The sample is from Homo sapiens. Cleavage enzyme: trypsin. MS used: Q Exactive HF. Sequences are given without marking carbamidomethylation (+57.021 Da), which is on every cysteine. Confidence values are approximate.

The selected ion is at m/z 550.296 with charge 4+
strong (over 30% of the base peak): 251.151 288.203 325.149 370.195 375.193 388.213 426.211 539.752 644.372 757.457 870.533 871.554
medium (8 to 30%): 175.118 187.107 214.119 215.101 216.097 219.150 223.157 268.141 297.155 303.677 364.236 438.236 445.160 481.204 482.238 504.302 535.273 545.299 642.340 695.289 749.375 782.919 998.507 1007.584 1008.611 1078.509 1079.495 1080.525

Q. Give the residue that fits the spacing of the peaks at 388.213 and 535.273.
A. The match is phenylalanine (F): gap 147.060, residue mass 147.068.

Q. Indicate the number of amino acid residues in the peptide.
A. 18 residues.

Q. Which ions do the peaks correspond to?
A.
175.12 → y1 +R
288.20 → y2 +L
545.30 → y4 +QE
644.37 → y5 +V
757.46 → y6 +I
870.53 → y7 +I
1007.58 → y8 +H
504.30 → y8^2
782.92 → y13^2
251.15 → b2 +HL
388.21 → b3 +H
535.27 → b4 +F
268.14 → b4^2
749.38 → b6 +VD
375.19 → b6^2
482.24 → b8^2 +VD
1078.51 → b9 +D
539.75 → b9^2
370.20 → b3-H2O
223.16 → a2
187.11 → internal VD-CO
215.10 → internal VD
364.24 → internal LHI
481.20 → internal DDLH

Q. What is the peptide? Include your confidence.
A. HLHFVDVDDLHIIVQELR
How sure: high, 99%
Close rivals: none in contention

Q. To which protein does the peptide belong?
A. von Willebrand factor A domain-containing protein 1 (VWA1, Q6PCB0), residues 189 to 206.